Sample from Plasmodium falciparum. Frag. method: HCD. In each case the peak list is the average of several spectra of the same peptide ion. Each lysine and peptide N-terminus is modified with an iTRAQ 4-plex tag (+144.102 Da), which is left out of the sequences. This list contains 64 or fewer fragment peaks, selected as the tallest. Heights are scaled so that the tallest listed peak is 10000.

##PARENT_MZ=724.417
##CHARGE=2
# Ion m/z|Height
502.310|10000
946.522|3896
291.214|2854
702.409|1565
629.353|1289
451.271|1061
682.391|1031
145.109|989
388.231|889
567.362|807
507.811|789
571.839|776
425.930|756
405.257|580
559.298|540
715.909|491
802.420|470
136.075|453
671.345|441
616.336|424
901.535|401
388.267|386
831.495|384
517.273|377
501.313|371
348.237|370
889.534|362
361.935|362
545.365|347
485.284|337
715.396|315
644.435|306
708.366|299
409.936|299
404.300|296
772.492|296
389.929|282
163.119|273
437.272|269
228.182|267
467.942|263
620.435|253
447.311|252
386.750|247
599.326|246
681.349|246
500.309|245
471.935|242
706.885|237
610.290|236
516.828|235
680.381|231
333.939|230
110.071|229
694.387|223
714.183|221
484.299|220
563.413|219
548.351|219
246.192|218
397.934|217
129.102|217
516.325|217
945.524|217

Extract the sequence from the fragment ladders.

At charge 2+, a precursor m/z of 724.417 gives a neutral mass of 1446.819 Da.

y ladder from the C-terminus, baseline water + proton = 19.018:
y1 291.214: +272.196 = K(+144.10)
y2 405.257: +114.043 = N
y3 502.310: +97.053 = P
y5 889.534: +387.224 = possibly D + K(+144.10)
Going from the last y ion to the whole peptide (MH+): 558.29 = an unassigned stretch

b ladder, read from the N-terminal end, beginning with a proton (1.007):
b ion 559.298: +558.291 = an unassigned stretch
b ion 831.495: +272.197 = K(+144.10)
b ion 946.522: +115.027 = D
Remainder from the last b ion to MH+ minus water: 483.29 = an unassigned stretch

Partial sequence: [558.291 Da]KDPNK.

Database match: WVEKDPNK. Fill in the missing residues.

(itraq4)-WVE weighs 558.292, for the gap of 558.291.
The peptide's calculated mass is 1446.820 Da.

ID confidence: confident
Identified fragments:
  502.310 y3
  946.522 b5
  291.214 y1
  145.109 whole tag
  388.231 y2-NH3
  405.257 y2
  559.298 b3
  715.909 precursor-NH3 2+
  616.336 int VEKD
  831.495 b4
  517.273 int EKD
  501.313 int VEK
  889.534 y5
  485.284 y3-NH3
  599.326 y4-H2O
  484.299 y3-H2O